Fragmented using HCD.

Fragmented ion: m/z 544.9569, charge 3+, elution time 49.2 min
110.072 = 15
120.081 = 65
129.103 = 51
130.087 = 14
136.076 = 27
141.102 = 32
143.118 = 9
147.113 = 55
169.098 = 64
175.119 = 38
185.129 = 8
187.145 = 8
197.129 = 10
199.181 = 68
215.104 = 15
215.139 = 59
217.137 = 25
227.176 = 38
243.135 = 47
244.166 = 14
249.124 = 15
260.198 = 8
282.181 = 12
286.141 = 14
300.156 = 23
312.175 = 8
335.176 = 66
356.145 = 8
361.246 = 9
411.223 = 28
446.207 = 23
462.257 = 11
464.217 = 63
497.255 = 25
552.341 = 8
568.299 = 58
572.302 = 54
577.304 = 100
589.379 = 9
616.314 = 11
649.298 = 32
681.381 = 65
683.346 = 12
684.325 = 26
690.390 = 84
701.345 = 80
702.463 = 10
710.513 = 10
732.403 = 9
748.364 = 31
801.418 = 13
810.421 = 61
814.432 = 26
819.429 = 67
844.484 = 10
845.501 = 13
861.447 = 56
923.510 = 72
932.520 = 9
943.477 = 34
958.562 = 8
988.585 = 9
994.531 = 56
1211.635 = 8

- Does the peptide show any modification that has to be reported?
  None to report.

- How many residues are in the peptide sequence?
  Peptide length = 14 residues.

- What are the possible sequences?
  KTLNDELEIIEGMK 99%

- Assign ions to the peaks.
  {"147.113": "y1", "335.176": "y3", "464.217": "y4", "577.304": "y5", "690.390": "y6", "819.429": "y7", "932.520": "y8", "572.302": "b5", "701.345": "b6", "814.432": "b7", "943.477": "b8", "129.103": "y1-H2O", "130.087": "y1-NH3", "446.207": "y4-H2O", "801.418": "y7-H2O", "683.346": "b6-H2O", "684.325": "b6-NH3", "300.156": "int. IEG"}

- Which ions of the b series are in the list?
  b5, b6, b7 and b8.

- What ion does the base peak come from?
  That peak, m/z 577.304, is y5: the last 5 residues (IEGMK), charge 1+.

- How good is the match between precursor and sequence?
  Against the calculated m/z of 544.9553, the error is +3.0 ppm.

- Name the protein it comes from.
  60 kDa heat shock protein, mitochondrial (HSPD1, P10809), residues 205 to 218.